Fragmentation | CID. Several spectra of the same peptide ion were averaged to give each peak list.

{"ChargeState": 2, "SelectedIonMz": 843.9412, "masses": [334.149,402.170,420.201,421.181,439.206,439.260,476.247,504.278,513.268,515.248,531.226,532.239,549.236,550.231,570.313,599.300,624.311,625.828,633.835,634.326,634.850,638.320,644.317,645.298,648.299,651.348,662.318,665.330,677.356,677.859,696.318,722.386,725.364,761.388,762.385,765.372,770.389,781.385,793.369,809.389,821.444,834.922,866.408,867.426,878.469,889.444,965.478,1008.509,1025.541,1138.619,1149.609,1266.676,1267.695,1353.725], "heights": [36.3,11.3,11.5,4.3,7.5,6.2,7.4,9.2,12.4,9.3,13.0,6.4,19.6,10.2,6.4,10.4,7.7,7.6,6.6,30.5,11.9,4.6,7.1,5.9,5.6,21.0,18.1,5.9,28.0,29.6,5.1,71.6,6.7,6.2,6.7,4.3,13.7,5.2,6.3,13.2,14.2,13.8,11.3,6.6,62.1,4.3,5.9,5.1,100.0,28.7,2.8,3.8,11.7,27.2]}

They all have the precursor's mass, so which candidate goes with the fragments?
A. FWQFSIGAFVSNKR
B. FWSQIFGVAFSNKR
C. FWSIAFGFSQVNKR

Chosen: B (FWSQIFGVAFSNKR).

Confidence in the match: very strong
Ions assigned: 334.149 (b2) | 402.170 (internal WSQ) | 421.181 (b3) | 476.247 (internal SQIF) | 504.278 (y4) | 513.268 (y9²⁺) | 515.248 (internal WSQI) | 531.226 (b4-H2O) | 549.236 (b4) | 550.231 (b4+i) | 633.835 (y11²⁺) | 634.326 (y5-NH3) | 644.317 (b5-H2O) | 645.298 (b5-NH3) | 651.348 (y5) | 662.318 (b5) | 677.356 (y12²⁺) | 677.859 (y12²⁺+i) | 722.386 (y6) | 761.388 (y13-H2O²⁺) | 770.389 (y13²⁺) | 781.385 (a6) | 809.389 (b6) | 821.444 (y7) | 834.922 (parent-H2O²⁺) | 866.408 (b7) | 878.469 (y8) | 965.478 (b8) | 1008.509 (y9-NH3) | 1025.541 (y9) | 1138.619 (y10) | 1266.676 (y11) | 1353.725 (y12)